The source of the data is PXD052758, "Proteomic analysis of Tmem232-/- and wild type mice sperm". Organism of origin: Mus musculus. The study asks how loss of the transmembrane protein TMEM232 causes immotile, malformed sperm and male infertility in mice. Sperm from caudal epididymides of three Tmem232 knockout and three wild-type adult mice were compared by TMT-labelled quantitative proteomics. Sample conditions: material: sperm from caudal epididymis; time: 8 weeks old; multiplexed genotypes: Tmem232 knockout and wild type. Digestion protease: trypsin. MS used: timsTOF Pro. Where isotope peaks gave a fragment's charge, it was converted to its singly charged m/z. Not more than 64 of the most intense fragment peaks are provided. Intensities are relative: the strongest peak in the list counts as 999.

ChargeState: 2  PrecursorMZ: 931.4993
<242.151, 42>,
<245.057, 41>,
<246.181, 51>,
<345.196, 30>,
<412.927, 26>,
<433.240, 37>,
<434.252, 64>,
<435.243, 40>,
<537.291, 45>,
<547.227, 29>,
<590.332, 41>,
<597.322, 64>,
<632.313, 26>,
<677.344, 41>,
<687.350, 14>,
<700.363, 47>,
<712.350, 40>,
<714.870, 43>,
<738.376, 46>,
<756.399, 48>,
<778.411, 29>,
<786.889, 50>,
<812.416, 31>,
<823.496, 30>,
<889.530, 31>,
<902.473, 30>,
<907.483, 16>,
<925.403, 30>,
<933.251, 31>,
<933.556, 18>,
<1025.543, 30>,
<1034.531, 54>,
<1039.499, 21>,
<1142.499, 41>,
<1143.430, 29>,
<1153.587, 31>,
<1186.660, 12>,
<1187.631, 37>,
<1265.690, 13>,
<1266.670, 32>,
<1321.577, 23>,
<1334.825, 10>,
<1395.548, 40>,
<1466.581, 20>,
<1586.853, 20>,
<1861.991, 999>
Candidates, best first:
* KFC[Carbamidomethyl]LQYGAALIYTSVK, probability 90%
Elemental formula: C87H136N20O23S
Calculated monoisotopic mass: 1860.9808 Da
Share of listed intensity explained: 55%
Bonds covered: 6 of 15
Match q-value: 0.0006
Protein: Cytoplasmic dynein 1 light intermediate chain 1 (Dync1li1, Q8R1Q8)
Position in protein: 273-288
Measured neutral mass: 1860.984 Da
Stretches of unproven order: K1-F2, C3-Q5, Y6-A9, T13-S14, V15-K16
What each peak is:
ion	m/z
y2	246.181
y4	434.252
y5	597.322
b5	677.344
b12 2+	714.870
b13-H2O 2+	756.399
y7	823.496
b9	1039.499
b11	1265.690
y14	1586.853
prec	1861.991